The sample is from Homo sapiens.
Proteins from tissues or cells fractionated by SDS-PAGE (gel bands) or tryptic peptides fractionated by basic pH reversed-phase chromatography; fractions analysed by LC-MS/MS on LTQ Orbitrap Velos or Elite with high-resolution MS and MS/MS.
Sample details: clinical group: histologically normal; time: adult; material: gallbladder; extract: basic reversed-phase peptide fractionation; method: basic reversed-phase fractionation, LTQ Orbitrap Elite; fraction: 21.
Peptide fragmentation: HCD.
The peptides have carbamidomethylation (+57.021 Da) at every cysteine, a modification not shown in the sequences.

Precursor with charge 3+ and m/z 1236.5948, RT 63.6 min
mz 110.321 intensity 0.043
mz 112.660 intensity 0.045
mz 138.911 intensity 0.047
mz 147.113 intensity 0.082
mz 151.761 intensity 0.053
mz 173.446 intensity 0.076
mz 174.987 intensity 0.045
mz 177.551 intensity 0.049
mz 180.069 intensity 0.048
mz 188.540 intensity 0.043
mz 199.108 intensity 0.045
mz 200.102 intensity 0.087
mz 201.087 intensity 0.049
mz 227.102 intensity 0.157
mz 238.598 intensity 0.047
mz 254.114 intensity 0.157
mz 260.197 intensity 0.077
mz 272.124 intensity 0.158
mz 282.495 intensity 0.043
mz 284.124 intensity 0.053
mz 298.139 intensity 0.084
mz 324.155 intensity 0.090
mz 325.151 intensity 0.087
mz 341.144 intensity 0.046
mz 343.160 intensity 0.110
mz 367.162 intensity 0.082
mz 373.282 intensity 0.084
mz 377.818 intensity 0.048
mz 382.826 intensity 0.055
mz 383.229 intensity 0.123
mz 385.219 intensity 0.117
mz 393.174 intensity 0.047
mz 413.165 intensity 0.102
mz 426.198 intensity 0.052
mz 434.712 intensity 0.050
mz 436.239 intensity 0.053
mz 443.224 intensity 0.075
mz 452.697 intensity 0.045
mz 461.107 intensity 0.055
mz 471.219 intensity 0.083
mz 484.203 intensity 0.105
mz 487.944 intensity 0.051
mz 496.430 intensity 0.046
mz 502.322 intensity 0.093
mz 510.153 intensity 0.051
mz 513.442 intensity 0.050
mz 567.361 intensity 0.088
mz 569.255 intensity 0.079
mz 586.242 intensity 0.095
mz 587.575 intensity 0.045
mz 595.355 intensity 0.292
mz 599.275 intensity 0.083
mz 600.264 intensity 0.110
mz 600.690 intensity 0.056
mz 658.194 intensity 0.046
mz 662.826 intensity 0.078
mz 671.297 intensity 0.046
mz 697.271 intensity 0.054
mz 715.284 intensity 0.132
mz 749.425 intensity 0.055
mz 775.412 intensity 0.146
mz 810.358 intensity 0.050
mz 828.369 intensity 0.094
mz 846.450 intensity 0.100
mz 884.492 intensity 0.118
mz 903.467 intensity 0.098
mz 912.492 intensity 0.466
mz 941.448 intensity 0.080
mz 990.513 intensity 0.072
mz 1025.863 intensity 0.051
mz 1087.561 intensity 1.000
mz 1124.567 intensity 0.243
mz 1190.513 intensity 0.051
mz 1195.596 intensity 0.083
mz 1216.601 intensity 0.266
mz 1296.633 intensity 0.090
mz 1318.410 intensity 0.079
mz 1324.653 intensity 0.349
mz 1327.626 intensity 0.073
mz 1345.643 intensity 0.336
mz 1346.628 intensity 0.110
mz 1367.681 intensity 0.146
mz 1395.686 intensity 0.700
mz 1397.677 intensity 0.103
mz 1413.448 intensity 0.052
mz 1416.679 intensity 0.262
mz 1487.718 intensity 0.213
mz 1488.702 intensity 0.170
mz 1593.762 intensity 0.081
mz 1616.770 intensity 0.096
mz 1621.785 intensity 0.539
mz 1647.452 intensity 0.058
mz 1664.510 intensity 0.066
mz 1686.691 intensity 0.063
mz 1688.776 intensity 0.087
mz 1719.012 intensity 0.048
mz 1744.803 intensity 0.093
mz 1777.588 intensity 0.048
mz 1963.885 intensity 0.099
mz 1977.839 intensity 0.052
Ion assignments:
ion	m/z
y1	147.113
y2	260.197
y3	373.282
y4	502.322
y7	775.412
y8	846.450
y9	903.467
y10	990.513
y11	1087.561
y12	1216.601
y13	1345.643
y14	1416.679
y15	1487.718
b3	385.219
b5	595.355
b7	749.425
b8	912.492
b10	1124.567
b11	1195.596
b12	1324.653
b12^2+	662.826
b13	1395.686
b15	1621.785
y13-18	1327.626
a5	567.361
a8	884.492
int(PE-28)	199.108
int(AQ)	200.102
int(AE)	201.087
int(PE)	227.102
int(AEA-18)	254.114
int(AEA)	272.124
int(PDA)	284.124
int(EAP)	298.139
int(PEP)	324.155
int(PSSA)	343.160
int(PDAE)	413.165
int(PSSAGA)	471.219
int(PDAEA)	484.203
int(PEPSSA)	569.255
Sequence: VERPLPGYPDAEAPEPSSAGAQAAEEPSGAGSEELIK at M+1 (0.45); or VERPLPGYPDAEAPEPSSAGAQ(+0.98)AAEEPSGAGSEELIK (0.45)
Either deamidation, or the instrument picked a heavier isotope.
Source protein: Caveolae-associated protein 1 (CAVIN1, Q6NZI2)
Protein positions: 9-45
Protein's organism: Homo sapiens
Observed mass: 3706.763 Da (M+1 peak)